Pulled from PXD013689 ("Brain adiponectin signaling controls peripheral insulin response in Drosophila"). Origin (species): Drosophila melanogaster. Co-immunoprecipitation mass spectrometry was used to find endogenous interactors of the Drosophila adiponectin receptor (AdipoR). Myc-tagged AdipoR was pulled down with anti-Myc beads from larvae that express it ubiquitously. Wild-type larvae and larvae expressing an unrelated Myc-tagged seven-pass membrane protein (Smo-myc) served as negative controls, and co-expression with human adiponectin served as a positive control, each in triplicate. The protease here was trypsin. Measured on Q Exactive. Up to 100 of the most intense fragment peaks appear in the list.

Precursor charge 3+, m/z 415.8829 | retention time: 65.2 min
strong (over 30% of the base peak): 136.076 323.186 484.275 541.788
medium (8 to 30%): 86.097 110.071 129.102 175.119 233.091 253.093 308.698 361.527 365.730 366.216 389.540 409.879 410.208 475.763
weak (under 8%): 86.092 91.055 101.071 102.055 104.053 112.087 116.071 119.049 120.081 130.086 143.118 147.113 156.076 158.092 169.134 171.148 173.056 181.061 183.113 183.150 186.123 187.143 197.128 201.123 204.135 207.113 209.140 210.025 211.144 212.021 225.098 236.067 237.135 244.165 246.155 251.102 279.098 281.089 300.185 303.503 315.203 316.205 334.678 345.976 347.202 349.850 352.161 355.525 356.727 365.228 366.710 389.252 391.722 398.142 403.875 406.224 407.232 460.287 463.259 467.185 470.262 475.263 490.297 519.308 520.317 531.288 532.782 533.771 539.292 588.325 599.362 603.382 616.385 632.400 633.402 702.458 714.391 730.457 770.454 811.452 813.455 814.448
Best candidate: YDHVDRLTAR (99%)
Calculated monoisotopic mass: 1244.6262 Da
Mass error: +0.6 ppm
Cleavages seen: 7 of 9
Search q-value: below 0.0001
Protein's organism: Drosophila melanogaster
Observed mass: 1244.627 Da
Residues whose order the peaks leave open: H3-D5
Peak annotations:
y1	175.119
y2	246.155
y3	347.202
y4	460.287
y5	616.385
y5++	308.698
y8++	484.275
y8+++	323.186
y9++	541.788
y9+++	361.527
b2	279.098
y1-NH3	158.092
y5-NH3	599.362
y5-NH3++	300.185
y6-NH3	714.391
y7-NH3	813.455
y7-NH3++	407.232
y8-NH3++	475.763
y9-H2O++	532.782
b3-H2O	398.142
a2	251.102
prec-H2O+++	409.879
prec-NH3+++	410.208
HV-CO internal	209.140
DH-CO internal	225.098
HV internal	237.135
DH internal	253.093
DHV internal	352.161
DHVD internal	467.185
L/I immonium	86.097
H immonium	110.071
R-NH3 immonium	112.087
Y immonium	136.076